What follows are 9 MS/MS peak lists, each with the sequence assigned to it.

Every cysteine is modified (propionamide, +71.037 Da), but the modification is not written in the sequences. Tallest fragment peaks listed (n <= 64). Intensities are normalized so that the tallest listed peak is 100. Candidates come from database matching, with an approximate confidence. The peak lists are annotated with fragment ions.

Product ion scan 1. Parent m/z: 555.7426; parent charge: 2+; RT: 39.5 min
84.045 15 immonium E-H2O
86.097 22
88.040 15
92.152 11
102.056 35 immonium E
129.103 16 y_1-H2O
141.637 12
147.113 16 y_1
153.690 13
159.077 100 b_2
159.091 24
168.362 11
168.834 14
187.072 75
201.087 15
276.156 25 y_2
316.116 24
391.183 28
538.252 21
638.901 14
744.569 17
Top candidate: SACASTNEEK [0.90]
Mass error: +4.3 ppm | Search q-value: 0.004 | From protein: Histone-lysine N-methyltransferase NSD3 (NSD3, Q9BZ95) | Species: Homo sapiens

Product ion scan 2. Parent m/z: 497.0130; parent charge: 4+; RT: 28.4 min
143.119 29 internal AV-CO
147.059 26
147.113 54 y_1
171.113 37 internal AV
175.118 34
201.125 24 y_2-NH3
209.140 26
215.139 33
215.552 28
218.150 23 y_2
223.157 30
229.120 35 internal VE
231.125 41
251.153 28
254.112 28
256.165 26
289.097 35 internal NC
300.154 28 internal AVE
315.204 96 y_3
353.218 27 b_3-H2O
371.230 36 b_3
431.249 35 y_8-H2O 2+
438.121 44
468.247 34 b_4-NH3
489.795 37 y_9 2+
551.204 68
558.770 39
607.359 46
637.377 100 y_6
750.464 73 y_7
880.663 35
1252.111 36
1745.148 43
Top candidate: KLENCNYAVELGKHPAK [0.90]
Mass error: +1.4 ppm | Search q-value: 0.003 | From protein: Plastin-3 (PLS3, P13797) | Species: Homo sapiens

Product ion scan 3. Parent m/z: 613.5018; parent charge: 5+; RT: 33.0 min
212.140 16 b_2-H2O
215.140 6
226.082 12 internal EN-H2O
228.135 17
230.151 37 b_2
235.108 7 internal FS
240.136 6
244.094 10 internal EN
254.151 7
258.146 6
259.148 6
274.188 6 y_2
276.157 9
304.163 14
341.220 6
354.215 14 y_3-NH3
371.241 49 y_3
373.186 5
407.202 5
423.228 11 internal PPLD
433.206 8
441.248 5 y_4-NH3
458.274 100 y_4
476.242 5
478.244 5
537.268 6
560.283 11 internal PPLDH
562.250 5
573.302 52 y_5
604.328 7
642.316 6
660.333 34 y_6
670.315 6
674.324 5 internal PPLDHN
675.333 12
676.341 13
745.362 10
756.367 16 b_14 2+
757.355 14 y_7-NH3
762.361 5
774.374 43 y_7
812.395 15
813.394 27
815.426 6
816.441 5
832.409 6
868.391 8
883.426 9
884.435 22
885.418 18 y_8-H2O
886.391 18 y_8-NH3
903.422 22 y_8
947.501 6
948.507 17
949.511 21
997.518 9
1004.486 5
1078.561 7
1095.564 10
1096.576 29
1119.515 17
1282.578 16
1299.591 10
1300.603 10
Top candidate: TKPPLDHNASATDYKFSSSIENSDSPVR [0.90]
Mass error: +4.7 ppm | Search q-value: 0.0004 | From protein: Supervillin (SVIL, O95425) | Species: Homo sapiens

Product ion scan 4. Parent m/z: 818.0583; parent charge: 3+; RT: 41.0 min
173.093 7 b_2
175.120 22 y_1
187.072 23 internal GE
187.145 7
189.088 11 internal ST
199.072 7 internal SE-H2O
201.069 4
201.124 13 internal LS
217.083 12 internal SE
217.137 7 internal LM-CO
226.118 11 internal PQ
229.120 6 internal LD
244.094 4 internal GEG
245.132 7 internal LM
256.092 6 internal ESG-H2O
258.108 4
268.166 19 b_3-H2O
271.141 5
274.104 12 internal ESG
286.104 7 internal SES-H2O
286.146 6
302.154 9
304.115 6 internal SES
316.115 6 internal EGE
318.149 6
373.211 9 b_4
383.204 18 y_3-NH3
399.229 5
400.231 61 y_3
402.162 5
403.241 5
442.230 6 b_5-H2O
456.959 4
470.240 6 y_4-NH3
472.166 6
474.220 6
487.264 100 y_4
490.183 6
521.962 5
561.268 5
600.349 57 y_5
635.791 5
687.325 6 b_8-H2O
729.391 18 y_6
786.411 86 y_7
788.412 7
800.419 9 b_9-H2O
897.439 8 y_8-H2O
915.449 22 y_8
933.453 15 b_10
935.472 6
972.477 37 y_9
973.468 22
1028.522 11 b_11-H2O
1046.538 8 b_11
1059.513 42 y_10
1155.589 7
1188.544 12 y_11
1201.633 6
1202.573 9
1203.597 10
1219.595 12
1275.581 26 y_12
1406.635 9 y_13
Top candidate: ATLSSTSGLDLMSESGEGEISPQR [0.99]
Mass error: +3.9 ppm | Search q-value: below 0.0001 | From protein: LIM domain only protein 7 (LMO7, Q8WWI1) | Species: Homo sapiens

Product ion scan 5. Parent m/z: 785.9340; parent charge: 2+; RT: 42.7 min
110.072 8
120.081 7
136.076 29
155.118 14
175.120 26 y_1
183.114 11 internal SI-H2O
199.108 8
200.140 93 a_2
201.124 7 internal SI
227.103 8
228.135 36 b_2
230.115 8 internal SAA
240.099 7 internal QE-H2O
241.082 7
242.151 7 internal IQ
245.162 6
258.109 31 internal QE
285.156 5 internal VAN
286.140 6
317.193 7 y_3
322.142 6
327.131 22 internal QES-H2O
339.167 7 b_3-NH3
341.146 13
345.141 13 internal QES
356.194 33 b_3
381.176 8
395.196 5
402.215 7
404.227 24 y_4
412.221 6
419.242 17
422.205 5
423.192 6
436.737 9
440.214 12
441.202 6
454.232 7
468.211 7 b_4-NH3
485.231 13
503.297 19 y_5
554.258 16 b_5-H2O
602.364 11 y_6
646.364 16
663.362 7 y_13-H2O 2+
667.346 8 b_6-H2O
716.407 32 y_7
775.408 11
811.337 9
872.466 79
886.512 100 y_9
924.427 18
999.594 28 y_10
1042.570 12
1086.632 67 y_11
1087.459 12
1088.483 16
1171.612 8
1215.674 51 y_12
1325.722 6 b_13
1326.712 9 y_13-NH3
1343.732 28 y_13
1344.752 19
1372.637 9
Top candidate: NIQESIVANVVSAAR [0.99]
Mass error: +3.8 ppm | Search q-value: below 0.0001 | From protein: Isoform 2 of Synaptopodin-2 (SYNPO2, Q9UMS6-2) | Species: Homo sapiens

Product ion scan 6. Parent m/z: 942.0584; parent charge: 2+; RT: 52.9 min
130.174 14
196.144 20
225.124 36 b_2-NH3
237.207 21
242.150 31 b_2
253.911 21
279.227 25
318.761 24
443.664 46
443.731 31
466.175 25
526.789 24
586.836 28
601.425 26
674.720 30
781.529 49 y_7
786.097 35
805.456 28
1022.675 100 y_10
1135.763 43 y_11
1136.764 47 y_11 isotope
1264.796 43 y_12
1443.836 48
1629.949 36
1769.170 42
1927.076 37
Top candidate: QLETFELGLAPIAVILR [0.90]
Mass error: +5.0 ppm | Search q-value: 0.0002 | From protein: Dystonin (DST, Q03001) | Species: Homo sapiens

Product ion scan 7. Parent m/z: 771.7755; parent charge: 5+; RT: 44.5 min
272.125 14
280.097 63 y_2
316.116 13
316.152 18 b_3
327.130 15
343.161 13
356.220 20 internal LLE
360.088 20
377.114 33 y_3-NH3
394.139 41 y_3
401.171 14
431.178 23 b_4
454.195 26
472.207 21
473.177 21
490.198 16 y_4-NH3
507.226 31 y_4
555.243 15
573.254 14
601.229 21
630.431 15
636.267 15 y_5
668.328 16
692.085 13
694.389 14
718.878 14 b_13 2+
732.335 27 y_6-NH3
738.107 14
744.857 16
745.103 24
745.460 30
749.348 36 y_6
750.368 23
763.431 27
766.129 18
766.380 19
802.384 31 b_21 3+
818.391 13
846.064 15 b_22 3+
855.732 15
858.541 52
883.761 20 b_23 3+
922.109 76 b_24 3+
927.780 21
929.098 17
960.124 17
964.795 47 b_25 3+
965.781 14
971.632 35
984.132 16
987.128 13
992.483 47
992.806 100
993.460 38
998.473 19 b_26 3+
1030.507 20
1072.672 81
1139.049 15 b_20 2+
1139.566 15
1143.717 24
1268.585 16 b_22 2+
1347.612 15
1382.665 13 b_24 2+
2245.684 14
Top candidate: SIDDLEEKVAHAKEENLSMHQMLDQTLLELNNM(ox) [0.90]
Mass error: +6.2 ppm | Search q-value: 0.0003

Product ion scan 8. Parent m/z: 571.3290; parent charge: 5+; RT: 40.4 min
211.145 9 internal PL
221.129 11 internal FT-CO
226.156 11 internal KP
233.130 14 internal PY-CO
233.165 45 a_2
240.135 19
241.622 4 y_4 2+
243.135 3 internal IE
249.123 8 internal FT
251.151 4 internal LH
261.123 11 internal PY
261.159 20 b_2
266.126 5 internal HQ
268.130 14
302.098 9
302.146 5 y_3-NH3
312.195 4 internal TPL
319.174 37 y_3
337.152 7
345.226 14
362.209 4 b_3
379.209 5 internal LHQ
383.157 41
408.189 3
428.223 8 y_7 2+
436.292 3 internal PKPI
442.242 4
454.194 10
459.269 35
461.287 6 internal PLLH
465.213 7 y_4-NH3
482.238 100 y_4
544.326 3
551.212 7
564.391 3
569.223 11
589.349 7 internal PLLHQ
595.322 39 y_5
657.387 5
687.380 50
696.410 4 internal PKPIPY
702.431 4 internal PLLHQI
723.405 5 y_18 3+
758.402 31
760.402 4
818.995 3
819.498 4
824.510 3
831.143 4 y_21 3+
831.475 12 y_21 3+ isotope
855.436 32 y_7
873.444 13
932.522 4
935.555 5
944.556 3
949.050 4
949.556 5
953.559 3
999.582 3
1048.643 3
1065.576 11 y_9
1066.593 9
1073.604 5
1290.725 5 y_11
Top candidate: IFTPLLHQIELEKPKPIPYIYGSR [0.90]
Mass error: +3.0 ppm | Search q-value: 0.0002 | From protein: Glucose-6-phosphate 1-dehydrogenase (G6PD, P11413) | Species: Homo sapiens

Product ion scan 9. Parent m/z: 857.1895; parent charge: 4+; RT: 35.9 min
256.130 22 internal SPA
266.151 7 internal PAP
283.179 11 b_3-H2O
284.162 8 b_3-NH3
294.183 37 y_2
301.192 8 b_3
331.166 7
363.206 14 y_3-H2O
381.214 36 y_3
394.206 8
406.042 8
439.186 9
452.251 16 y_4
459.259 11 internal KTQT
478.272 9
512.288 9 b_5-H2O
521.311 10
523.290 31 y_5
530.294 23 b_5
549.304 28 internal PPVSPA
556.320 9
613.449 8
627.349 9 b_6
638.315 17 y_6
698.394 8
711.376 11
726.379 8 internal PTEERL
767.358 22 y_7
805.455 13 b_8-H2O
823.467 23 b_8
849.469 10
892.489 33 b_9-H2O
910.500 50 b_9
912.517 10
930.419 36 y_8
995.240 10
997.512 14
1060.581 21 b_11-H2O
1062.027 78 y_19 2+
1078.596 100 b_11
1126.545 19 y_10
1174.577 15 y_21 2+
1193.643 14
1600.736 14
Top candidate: AKTQTPPVSPAPQPTEERLPSSPVYEDAASFK [0.90]
Mass error: +4.0 ppm | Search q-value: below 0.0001 | From protein: Src substrate cortactin (CTTN, Q14247) | Species: Homo sapiens

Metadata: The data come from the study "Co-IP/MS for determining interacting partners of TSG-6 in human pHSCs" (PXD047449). Sampled organism(s): Homo sapiens. Experimental condition: material: primary hepatic stellate cells; treatment: vehicle (PBS); time: 2 h; extract: anti-His tag co-immunoprecipitation. Protease: trypsin. Measured on Orbitrap Fusion (HCD).